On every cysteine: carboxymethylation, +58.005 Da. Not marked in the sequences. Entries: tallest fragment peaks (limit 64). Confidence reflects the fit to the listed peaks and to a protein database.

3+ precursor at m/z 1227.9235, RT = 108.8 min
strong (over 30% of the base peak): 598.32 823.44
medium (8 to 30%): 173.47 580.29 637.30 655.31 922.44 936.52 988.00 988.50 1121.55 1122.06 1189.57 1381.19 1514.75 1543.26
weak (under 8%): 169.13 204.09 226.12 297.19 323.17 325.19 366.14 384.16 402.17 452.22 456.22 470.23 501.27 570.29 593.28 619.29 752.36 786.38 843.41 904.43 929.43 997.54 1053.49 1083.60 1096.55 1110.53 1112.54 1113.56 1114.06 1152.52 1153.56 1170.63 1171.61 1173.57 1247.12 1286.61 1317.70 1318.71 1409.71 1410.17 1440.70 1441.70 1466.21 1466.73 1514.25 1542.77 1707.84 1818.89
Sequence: TGDAGPVGPP(+15.99)GPP(+15.99)GPPGP(+15.99)PGPPSGGFDFSFLPQPPQEK 15% / TGDAGPVGPP(+15.99)GP(+15.99)PGPPGPP(+15.99)GPPSGGFDFSFLPQPPQEK 15%
These differ only in where the modification sits.
Observed mass: 3680.749 Da
Fragment ions (first sequence): 598.32 (y(5)+); 823.44 (y(7)+); 988.50 (y(18)++ iso1); 1543.26 (y(31)++ iso1); 1122.06 (y(21)++ iso1); 637.30 (b(8)-H2O+); 988.00 (y(18)++); 936.52 (y(8)+); 1514.75 (y(30)++ iso1); 1189.57 (b(14)+); 1121.55 (y(21)++); 655.31 (b(8)+); 922.44 (b(11)+); 1441.70 (b(17)+ iso1); 1170.63 (y(10)+); 1542.77 (y(31)++); 501.27 (y(4)+); 1083.60 (y(9)+); 1440.70 (b(17)+); 1247.12 (y(24)++); 384.16 (b(5)-H2O+); 452.22 (int PPQE); 325.19 (int AGPV); 1318.71 (y(11)+ iso1); 1286.61 (b(15)+); 904.43 (b(11)-H2O+); 1514.25 (y(30)++); 226.12 (int PQ); 1112.54 (y(21)-H2O++); 1317.70 (y(11)+); 402.17 (b(5)+); 752.36 (b(9)+); 323.17 (int PQP)

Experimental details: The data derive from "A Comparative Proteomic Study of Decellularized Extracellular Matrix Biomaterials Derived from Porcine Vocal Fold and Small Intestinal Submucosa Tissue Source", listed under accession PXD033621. The biological material was derived from Sus scrofa. The sample: material: vocal fold; treatment: decellularized. Digest: trypsin. Source instrument: Orbitrap Fusion.